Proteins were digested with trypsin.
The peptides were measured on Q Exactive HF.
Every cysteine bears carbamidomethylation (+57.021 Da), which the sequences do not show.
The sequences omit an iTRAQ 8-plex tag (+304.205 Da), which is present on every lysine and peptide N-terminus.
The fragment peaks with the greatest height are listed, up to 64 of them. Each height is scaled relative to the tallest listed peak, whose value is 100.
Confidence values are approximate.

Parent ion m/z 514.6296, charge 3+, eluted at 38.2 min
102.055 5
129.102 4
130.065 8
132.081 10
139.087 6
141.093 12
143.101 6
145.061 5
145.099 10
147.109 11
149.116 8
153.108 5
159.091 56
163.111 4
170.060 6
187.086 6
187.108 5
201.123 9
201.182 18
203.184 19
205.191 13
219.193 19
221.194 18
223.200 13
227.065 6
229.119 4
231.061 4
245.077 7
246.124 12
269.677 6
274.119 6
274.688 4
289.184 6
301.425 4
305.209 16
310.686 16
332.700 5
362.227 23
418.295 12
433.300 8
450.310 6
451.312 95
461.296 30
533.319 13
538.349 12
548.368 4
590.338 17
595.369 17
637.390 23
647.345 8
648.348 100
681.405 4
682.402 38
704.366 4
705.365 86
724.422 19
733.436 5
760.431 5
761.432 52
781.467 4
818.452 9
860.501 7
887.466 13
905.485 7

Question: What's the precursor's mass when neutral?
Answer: M = (m/z − 1.00728) × 3 = 1540.867 Da.

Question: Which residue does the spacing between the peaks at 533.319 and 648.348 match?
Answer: For a gap of 115.029, the match is aspartate (D), with residue mass 115.027.

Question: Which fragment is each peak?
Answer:
ion	m/z
y1 +K	451.31
y2 +S	538.35
y2 2+	269.68
y3 +G	595.37
y4 +S	682.40
y5 +V	781.47
b1 +I	418.30
b2 +D	533.32
b3 +D	648.35
b4 +I	761.43
b5 +V	860.50
y3-H2O 2+	289.18
y4-H2O 2+	332.70
a4	733.44
cleaved tag	305.21

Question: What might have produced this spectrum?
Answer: IDDIVSGSK 0.90

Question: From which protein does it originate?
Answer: T-complex protein 1 subunit gamma (C7M84_004987, A0A3R7MH58), residues 520 to 528.

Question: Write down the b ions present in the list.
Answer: b1, b2, b3, b4 and b5.

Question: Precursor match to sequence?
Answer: Calculation gives m/z 514.6380, hence an error of -16.3 ppm.